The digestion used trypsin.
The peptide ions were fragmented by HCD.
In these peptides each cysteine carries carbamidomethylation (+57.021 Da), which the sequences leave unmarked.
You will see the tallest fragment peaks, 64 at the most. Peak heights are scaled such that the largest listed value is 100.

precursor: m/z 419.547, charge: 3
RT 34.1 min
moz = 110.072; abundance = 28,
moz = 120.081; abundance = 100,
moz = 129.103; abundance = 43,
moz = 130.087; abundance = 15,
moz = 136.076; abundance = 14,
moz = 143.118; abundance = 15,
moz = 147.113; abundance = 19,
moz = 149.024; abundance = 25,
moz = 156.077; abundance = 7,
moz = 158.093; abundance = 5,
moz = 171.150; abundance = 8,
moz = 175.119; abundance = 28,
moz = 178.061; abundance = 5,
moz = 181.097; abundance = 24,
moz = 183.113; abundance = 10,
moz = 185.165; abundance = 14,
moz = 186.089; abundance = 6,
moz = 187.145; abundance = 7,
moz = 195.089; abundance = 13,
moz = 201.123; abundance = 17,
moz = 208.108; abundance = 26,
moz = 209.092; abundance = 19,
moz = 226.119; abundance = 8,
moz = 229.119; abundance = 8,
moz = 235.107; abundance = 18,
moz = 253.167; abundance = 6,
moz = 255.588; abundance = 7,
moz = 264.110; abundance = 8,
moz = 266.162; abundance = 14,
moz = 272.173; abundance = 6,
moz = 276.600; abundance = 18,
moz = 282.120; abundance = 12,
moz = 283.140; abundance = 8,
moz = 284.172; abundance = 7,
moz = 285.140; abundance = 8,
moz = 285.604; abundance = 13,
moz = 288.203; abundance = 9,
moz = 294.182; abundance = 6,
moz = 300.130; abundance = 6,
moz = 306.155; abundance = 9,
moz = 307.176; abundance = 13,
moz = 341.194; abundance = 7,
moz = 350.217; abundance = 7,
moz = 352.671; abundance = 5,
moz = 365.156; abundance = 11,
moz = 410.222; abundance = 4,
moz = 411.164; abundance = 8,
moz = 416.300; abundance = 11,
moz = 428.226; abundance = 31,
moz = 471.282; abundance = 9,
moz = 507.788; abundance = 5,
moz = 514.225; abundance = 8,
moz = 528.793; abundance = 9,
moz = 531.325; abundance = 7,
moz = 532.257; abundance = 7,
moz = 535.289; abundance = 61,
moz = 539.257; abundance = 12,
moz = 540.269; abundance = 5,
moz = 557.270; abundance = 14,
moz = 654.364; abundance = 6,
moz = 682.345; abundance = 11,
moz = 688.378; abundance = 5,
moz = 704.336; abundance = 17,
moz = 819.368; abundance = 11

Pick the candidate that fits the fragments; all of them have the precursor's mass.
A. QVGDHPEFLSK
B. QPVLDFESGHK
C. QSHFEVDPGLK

B. Matches (b and y ions) = 1 for A, 9 for B and 1 for C.

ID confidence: 99%
Peak assignments: 110.072 (imm H); 120.081 (imm F); 129.103 (y(1)-H2O); 130.087 (y(1)-NH3); 147.113 (y(1)); 195.089 (internal GH); 201.123 (internal LD-CO); 208.108 (b(2)-H2O); 209.092 (b(2)-NH3); 226.119 (b(2)); 229.119 (internal LD); 264.110 (internal SGH-H2O); 266.162 (y(2)-H2O); 282.120 (internal SGH); 284.172 (y(2)); 307.176 (b(3)-H2O); 341.194 (y(3)); 352.671 (y(6)++); 411.164 (internal ESGH); 428.226 (y(4)); 535.289 (b(5)-H2O); 539.257 (y(5)-H2O); 557.270 (y(5)); 704.336 (y(6)); 819.368 (y(7))